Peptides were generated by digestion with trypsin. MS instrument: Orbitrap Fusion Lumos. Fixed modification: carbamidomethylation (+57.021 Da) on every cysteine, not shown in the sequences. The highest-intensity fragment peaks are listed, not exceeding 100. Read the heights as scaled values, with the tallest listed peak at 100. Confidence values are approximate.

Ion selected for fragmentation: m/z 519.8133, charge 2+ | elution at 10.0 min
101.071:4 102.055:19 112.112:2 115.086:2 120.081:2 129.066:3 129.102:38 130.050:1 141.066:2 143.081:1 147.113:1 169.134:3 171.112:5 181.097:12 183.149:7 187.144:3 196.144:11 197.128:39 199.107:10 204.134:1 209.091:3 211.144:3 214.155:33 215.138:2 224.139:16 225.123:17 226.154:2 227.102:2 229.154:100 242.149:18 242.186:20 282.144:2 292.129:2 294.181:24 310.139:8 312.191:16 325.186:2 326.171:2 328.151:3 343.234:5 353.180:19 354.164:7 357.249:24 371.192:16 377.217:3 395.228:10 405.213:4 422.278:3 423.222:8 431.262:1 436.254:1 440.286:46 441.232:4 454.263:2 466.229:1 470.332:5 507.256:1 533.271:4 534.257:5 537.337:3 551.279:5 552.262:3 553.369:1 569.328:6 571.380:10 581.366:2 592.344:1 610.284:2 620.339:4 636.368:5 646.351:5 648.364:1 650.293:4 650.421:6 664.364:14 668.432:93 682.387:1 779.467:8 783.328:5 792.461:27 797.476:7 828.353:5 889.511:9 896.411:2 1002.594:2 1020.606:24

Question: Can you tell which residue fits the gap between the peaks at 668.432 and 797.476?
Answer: The separation is 129.044, consistent with glutamate (E) at residue mass 129.043.

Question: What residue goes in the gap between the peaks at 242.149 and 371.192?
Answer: The step is 129.043; glutamate (E) has residue mass 129.043 and matches it.

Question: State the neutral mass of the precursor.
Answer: Computed: 1037.612 Da. Method: (m/z − 1.00728) × 2.

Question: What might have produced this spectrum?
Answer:
1) QLEPTLKPL: near certain

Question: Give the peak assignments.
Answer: a1 101.071, Imm-E 102.055, internal PT-28 171.112, internal PT-18 181.097, internal TL-28 187.144, internal TL-18 197.128, internal PT 199.107, internal EP-18 209.091, y2-18 211.144, a2 214.155, internal TL 215.138, b2-18 224.139, b2-17 225.123, internal KP 226.154, internal EP 227.102, y2 229.154, b2 242.149, internal LK 242.186, internal PTL-18 294.181, internal EPT-18 310.139, internal PTL 312.191, internal EPT 328.151, internal TLK 343.234, b3-18 353.180, b3-17 354.164, y3 357.249, b3 371.192, internal PTLK 440.286, internal LEPT 441.232, b8^2 454.263, y4 470.332, internal PTLKP 537.337, b5-18 551.279, b5-17 552.262, y5-18 553.369, y5 571.380, y6-18 650.421, b6-18 664.364, y6 668.432, y7-18 779.467, b7-18 792.461, y7 797.476, b8-18 889.511

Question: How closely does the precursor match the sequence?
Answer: With a calculated m/z of 519.8133, the error comes to 0.0 ppm.

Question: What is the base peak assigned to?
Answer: The signal at m/z 229.154 is annotated y2: the last 2 residues (PL), charge 1+.

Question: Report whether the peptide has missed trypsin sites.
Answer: None present.

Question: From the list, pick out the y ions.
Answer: y2, y3, y4, y5, y6 and y7.